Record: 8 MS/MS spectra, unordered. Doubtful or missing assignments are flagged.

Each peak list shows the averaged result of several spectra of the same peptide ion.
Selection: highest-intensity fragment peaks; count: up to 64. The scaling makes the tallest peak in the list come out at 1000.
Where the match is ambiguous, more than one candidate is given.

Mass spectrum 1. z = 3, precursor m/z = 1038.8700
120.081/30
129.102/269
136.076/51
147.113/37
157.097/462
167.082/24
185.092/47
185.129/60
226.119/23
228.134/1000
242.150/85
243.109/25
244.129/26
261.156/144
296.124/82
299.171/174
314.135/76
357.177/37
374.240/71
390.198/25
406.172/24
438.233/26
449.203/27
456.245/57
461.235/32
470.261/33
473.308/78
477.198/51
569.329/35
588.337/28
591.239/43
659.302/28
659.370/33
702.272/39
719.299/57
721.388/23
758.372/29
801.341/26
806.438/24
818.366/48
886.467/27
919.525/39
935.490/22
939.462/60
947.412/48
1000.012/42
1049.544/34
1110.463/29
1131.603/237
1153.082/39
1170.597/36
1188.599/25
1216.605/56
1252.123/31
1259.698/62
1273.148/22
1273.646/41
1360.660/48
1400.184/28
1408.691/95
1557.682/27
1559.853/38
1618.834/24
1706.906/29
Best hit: AGLVDILGASGAENVQ(+0.98)GEVQQKLDLFANEK [possible, 50%]; else AGLVDILGASGAEN(+0.98)VQGEVQQKLDLFANEK [unlikely, 25%]; else AGLVDILGASGAENVQGEVQQ(+0.98)KLDLFANEK [unlikely, 5%]; else AGLVDILGASGAENVQGEVQ(+0.98)QKLDLFANEK [unlikely, 5%]
Localization is not certain.
Fragment annotation for the first candidate: y1-H2O 129.102, b3 242.150, b5 456.245, y24^2 1273.646, y1 147.113, b6 569.329, y4 461.235, immonium F 120.081, b5-H2O 438.233, y3 390.198, y14 1618.834, y6 721.388

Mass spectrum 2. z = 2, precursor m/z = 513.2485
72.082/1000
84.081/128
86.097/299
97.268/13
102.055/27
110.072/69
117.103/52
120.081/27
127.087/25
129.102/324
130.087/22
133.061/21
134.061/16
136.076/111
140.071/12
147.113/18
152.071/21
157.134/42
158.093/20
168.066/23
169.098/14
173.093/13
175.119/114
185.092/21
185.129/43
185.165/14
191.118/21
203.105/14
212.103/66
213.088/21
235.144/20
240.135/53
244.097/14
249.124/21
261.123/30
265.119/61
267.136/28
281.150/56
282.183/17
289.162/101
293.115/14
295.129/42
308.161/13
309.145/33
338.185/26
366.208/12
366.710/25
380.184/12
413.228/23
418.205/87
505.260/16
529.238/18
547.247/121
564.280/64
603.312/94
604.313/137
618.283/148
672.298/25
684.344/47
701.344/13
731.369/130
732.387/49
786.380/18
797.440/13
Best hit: VY(+31.99)LAEEGGR [confident, 99%]
Fragment annotation: immonium V 72.082, immonium L/I 86.097, y6 618.283, y7 731.369, y5 547.247, y1 175.119, immonium Y 136.076, y3 289.162, y4 418.205, y5-H2O^2 265.119, int Y(+31.99)L-CO 281.150, int LA 185.129, b2 295.129, int LA-CO 157.134, int Y(+31.99)L 309.145, a2 267.136, immonium E 102.055, y1-NH3 158.093, y5-H2O 529.238, int EGG 244.097, int Y(+31.99)LA 380.184

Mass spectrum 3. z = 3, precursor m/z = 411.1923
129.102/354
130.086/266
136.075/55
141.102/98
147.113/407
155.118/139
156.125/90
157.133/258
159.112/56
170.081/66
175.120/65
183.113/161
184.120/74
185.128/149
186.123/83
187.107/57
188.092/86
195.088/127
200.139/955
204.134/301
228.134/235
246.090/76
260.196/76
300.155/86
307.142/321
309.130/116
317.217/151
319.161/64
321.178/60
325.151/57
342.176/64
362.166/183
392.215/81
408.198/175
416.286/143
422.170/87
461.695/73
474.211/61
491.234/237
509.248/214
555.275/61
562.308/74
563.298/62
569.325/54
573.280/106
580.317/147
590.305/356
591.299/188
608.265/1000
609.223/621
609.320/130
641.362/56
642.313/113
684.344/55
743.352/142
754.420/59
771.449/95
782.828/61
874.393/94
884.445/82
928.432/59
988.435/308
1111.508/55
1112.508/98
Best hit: NINM(+15.99)TSYASSK [confident, 99%]
Fragment annotation: a2 200.139, y1 147.113, y1-H2O 129.102, y1-NH3 130.086, b2 228.134, y7 743.352, y6 642.313, y4 392.215, b3 342.176, y5 555.275, y3 321.178, b3-NH3 325.151, immonium Y 136.075

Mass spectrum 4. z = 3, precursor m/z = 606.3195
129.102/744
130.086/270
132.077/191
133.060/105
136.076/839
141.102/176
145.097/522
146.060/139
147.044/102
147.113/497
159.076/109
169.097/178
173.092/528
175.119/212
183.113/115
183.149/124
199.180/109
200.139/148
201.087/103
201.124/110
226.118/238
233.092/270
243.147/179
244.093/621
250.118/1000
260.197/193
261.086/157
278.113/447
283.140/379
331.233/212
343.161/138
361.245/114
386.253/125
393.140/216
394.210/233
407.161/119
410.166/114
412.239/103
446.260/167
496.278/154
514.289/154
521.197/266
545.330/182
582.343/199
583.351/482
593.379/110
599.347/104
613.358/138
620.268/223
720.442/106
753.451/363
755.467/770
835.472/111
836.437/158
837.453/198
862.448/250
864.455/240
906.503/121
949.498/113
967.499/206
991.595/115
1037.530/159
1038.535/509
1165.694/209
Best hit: NYDQV(+31.99)PANKPIVDAIK [confident, 99%]
Fragment annotation: a2 250.118, immonium Y 136.076, y7 755.467, y1-H2O 129.102, y1 147.113, y11^2 583.351, b2 278.113, int PAN 283.140, y1-NH3 130.086, b4 521.197, b3 393.140, y3 331.233, y11 1165.694, y2 260.197, y5 545.330, y4 446.260, b2-NH3 261.086, int PIVDA 496.278, int YDQ 407.161

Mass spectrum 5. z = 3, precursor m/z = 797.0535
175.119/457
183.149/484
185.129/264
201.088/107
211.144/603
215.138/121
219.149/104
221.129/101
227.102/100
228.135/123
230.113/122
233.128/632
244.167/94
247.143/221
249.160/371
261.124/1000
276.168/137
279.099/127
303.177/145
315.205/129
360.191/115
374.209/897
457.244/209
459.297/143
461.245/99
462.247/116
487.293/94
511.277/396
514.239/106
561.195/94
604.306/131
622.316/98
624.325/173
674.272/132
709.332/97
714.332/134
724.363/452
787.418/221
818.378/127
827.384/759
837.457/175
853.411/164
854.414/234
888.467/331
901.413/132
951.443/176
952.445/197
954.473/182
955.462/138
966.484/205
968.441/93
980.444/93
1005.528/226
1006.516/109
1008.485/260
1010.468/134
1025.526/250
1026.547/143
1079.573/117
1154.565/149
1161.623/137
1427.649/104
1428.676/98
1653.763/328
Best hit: LPYITF(+0.98)PEGSEEHTYLHAQR [confident, 99%]
Fragment annotation: int PY 261.124, b3 374.209, y14^2 827.384, int PY-CO 233.128, b2 211.144, a2 183.149, y1 175.119, y4 511.277, y7 888.467, y14 1653.763, b17^2 1008.485, y8 1025.526, y6 787.418, y9 1154.565, y2 303.177, y8 isotope 1026.547, a4 459.297, y12^2 714.332, y15^2 901.413, y14-H2O^2 818.378, int IT 215.138, y12 1427.649, int PE 227.102, y12 isotope 1428.676, b4 487.293

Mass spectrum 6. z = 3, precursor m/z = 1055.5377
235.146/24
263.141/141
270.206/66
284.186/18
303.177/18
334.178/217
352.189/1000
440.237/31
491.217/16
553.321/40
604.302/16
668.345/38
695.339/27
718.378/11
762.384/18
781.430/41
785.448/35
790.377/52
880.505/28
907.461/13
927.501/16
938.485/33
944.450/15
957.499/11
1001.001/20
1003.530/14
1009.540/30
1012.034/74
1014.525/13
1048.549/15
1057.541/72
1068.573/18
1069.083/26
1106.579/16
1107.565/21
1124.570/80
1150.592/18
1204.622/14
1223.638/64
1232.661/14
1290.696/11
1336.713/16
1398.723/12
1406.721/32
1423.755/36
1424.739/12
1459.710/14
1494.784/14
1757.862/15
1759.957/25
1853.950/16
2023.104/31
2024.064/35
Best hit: (+226.08)-RWPAEYLPGIFNASLVDEVLDIHQR [confident, 99%]
Fragment annotation: y9 1124.570, y18^2 1012.034, y10 1223.638, y6 781.430, y4 553.321, y5 668.345, y12 1423.755, y12-NH3 1406.721, y3 440.237, y8 1009.540, y7 880.505, y19^2 isotope 1069.083, y2 303.177, y19^2 1068.573, y11 1336.713, y13 1494.784, y18-NH3^2 1003.530, y12 isotope 1424.739

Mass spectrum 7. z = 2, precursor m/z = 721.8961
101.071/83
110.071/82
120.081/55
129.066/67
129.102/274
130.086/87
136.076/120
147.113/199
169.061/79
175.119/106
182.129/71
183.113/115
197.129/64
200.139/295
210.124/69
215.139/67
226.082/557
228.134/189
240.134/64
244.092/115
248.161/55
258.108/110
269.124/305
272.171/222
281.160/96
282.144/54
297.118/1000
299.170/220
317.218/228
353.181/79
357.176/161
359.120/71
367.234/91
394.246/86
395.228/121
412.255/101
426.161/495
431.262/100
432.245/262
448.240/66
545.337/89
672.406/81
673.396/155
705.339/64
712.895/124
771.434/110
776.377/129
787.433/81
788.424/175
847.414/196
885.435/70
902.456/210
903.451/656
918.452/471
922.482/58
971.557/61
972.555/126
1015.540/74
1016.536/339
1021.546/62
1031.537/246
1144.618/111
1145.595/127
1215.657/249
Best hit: QVALIAAAQD(+14.02)AETK [probable, 95%]
Fragment annotation: y9 918.452, a2 200.139, y1-H2O 129.102, y12 1215.657, y10 1031.537, b3 299.170, y1 147.113, y8 847.414, b2 228.134, y7 776.377, p-H2O^2 712.895, b4-NH3 395.228, y11 1144.618, b4 412.255, b3-H2O 281.160, y1-NH3 130.086, b4-H2O 394.246, a1 101.071, b2-H2O 210.124, y4 448.240, y6 705.339, y2 248.161, b3-NH3 282.144

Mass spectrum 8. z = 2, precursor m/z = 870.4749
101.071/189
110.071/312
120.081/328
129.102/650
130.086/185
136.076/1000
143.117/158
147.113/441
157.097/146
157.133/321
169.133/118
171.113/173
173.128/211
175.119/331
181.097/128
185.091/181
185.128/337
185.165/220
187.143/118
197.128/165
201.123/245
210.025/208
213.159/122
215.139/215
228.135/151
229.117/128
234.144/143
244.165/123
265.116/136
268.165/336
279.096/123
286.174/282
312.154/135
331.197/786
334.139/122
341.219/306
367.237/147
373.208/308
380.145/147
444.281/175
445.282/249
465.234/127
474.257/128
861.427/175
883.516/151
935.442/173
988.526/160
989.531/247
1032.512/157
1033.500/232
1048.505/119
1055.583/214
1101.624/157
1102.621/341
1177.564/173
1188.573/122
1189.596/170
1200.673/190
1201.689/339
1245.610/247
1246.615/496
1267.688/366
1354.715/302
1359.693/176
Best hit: ALTVSPDQVLQ(+0.98)LTPEK [possible, 50%]; else ALTVSPDQ(+0.98)VLQLTPEK [possible, 40%]
Localization is not certain.
Fragment annotation for the first candidate: y1-H2O 129.102, y1 147.113, b2 185.128, b3-H2O 268.165, a2 157.133, y3 373.208, b3 286.174, immonium Q 101.071, y1-NH3 130.086, b4-H2O 367.237, y4 474.257

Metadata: Species: Escherichia coli. Fragmentation | HCD.